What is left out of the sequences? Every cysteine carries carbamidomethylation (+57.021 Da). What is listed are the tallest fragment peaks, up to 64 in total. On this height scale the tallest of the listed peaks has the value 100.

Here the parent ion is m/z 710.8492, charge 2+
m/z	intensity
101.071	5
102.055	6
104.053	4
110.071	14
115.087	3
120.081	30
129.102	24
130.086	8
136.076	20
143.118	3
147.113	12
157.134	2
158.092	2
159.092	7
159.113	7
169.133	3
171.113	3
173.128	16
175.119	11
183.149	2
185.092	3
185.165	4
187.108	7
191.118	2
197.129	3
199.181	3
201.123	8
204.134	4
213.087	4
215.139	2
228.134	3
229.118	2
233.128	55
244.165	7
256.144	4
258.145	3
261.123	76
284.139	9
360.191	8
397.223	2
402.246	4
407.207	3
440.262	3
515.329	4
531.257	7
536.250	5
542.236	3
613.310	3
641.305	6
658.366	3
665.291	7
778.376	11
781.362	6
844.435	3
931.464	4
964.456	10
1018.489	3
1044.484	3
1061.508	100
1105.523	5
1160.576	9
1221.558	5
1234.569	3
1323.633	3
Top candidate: PYVPWIEETMR - 99%
Formula: C66H97N15O18S
Calculated mass: 1419.6857 Da
Precursor mass error: -1.3 ppm
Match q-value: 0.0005
Specificity: one end was not made by the enzyme
Interpreted peaks:
1061.508	y8+
261.123	b2+
233.128	a2+
136.076	immonium Y
778.376	y6+
175.119	y1+
964.456	y7+
284.139	internal PW
1160.576	y9+
360.191	b3+
531.257	y8++
159.092	immonium W
665.291	y5+
102.055	immonium E
536.250	y4+
256.144	internal PW-CO
104.053	immonium M
407.207	y3+
1323.633	y10+
169.133	internal VP-CO
1044.484	y8-NH3+
197.129	internal VP
397.223	internal PWI
158.092	y1-NH3+

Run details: Digested with trypsin. Mass spectrometer: Q Exactive HF-X.